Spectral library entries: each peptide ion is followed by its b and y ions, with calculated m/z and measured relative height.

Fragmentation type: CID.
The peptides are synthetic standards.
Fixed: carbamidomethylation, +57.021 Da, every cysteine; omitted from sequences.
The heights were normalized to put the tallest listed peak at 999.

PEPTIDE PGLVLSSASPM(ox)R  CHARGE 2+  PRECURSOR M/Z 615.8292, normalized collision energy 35
268.166 290 b3
367.234 370 b4
419.207 280 y3
480.318 430 b5
482.250 20 y9++
506.239 440 y4
538.792 10 y10++
567.350 210 b6
577.276 280 y5
654.382 50 b7
664.308 400 y6
725.419 120 b8
751.340 999 y7
812.451 130 b9
864.424 829 y8
963.493 220 y9
1056.539 20 b11
1076.577 40 y10
1133.598 30 y11

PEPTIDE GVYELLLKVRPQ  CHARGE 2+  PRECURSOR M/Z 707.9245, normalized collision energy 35
244.129 200 y2
320.160 40 b3
400.230 490 y3
427.285 20 y7++
449.203 90 b4
483.827 200 y8++
499.299 919 y4
508.313 40 b9++
548.348 170 y9++
562.287 220 b5
586.364 400 b10++
627.394 999 y5
629.880 619 y10++
634.890 170 b11++
675.371 509 b6
679.414 370 y11++
740.478 849 y6
788.455 350 b7
853.562 609 y7
916.550 40 b8
966.646 220 y8
1015.619 440 b9
1095.688 80 y9
1171.720 500 b10
1258.752 20 y10
1268.772 40 b11

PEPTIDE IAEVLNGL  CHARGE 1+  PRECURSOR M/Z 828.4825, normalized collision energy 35
303.166 10 y3
314.171 90 b3
413.239 410 b4
416.250 140 y4
515.319 190 y5
526.324 460 b5
640.366 519 b6
644.361 150 y6
697.388 999 b7
715.398 110 y7

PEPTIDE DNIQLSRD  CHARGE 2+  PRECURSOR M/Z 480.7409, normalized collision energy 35
230.077 566 b2
290.146 216 y2
309.664 21 y5++
343.161 433 b3
366.206 196 y6++
377.178 814 y3
414.222 711 b7++
423.227 51 y7++
471.220 762 b4
490.262 783 y4
584.304 391 b5
618.321 999 y5
671.336 103 b6
731.405 340 y6
827.437 134 b7

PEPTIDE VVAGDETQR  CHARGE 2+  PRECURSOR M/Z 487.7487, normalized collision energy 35
175.119 40 y1
199.144 290 b2
270.181 90 b3
303.178 20 y2
327.203 20 b4
388.680 120 y7++
404.225 60 y3
438.215 80 y8++
442.230 70 b5
533.268 50 y4
571.272 20 b6
648.295 70 y5
672.320 20 b7
705.316 180 y6
776.353 999 y7
800.378 20 b8
875.422 10 y8

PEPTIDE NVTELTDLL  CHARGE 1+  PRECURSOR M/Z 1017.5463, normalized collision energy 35
444.209 20 b4
557.293 80 b5
574.345 30 y5
658.341 60 b6
703.387 40 y6
773.368 230 b7
804.435 60 y7
886.452 999 b8

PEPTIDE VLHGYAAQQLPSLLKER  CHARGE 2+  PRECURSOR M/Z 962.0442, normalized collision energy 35
304.162 20 y2
350.219 70 b3
407.240 30 b4
432.257 80 y3
542.330 60 y9++
545.341 70 y4
570.303 110 b5
641.341 170 b6
641.878 70 y11++
658.425 50 y5
677.396 10 y12++
712.378 140 b7
745.457 50 y6
746.420 40 b14++
758.928 40 y13++
787.438 160 y14++
840.436 160 b8
842.509 999 y7
855.968 939 y15++
912.510 80 y16++
955.594 220 y8
968.495 80 b9
1081.579 569 b10
1083.652 290 y9
1178.632 10 b11
1211.711 220 y10
1265.664 30 b12
1282.748 320 y11
1353.785 280 y12
1378.748 40 b13
1491.832 70 b14
1516.848 100 y13
1573.870 190 y14
1619.927 30 b15
1748.969 30 b16

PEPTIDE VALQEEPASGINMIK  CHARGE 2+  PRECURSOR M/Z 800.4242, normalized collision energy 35
260.197 20 y2
284.197 40 b3
381.713 10 y7++
391.237 40 y3
412.255 70 b4
465.758 30 y9++
505.280 120 y4
530.279 20 y10++
541.298 110 b5
594.800 10 y11++
618.364 40 y5
658.829 130 y12++
670.341 370 b6
675.386 120 y6
715.371 310 y13++
750.890 20 y14++
762.418 120 y7
767.393 50 b7
833.455 30 y8
838.430 90 b8
925.463 50 b9
930.508 999 y9
982.484 20 b10
1059.550 340 y10
1095.568 100 b11
1188.593 230 y11
1209.611 20 b12
1316.651 60 y12
1340.651 40 b13
1429.736 10 y13
1453.736 120 b14

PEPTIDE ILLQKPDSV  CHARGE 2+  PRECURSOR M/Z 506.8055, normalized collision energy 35
205.118 25 y2
227.175 999 b2
340.259 200 b3
417.198 150 y4
448.266 75 b8++
450.263 150 y8++
468.318 150 b4
545.293 325 y5
596.413 50 b5
673.352 325 y6
786.436 749 y7

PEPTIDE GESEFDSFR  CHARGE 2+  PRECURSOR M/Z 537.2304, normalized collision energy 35
175.119 40 y1
187.071 220 b2
274.103 90 b3
322.187 110 y2
403.146 210 b4
409.219 210 y3
444.198 529 y7++
508.720 30 y8++
524.246 430 y4
550.214 120 b5
665.241 140 b6
671.315 799 y5
752.273 60 b7
800.357 240 y6
887.389 999 y7
899.342 60 b8

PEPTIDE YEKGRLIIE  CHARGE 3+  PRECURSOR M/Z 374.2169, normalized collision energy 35
148.060 110 y1
261.145 30 y2
293.113 30 b2
414.769 10 y7++
430.753 190 b7++
478.230 20 b4
487.313 999 y4